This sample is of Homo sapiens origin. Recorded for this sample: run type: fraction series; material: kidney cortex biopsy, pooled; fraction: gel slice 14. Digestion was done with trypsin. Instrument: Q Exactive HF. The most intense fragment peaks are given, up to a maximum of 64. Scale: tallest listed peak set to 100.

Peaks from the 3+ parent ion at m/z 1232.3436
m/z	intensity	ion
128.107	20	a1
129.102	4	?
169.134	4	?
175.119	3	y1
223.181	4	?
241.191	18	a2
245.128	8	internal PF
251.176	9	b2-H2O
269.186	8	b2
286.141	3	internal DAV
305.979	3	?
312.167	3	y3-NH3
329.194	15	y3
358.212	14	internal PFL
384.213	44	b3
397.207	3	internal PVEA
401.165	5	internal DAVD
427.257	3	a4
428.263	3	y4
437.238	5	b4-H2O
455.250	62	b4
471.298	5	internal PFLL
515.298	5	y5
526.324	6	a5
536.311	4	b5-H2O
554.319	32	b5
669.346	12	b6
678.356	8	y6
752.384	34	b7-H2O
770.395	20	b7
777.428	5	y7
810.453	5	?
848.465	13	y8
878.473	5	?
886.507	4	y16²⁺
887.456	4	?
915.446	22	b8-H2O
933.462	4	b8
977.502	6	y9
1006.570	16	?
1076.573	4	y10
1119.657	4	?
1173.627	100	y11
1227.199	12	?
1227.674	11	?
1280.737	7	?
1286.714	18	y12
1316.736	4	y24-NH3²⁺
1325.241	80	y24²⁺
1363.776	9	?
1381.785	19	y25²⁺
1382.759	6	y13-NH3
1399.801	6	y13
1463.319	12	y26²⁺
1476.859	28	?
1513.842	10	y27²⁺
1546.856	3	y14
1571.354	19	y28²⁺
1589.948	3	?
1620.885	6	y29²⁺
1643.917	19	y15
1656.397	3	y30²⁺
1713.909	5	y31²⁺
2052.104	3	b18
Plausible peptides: {"(ac)-LLDAVDTYIPVPARDLEKPFLLPVEAVYSVPGR": "fairly confident"}
Mods: acetylation on the N-terminus
Precursor error: +1.8 ppm
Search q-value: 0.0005
Protein match: Elongation factor Tu, mitochondrial (TUFM, P49411)
Residues the ladder does not order: L1-L2, P10-E17, P31-G32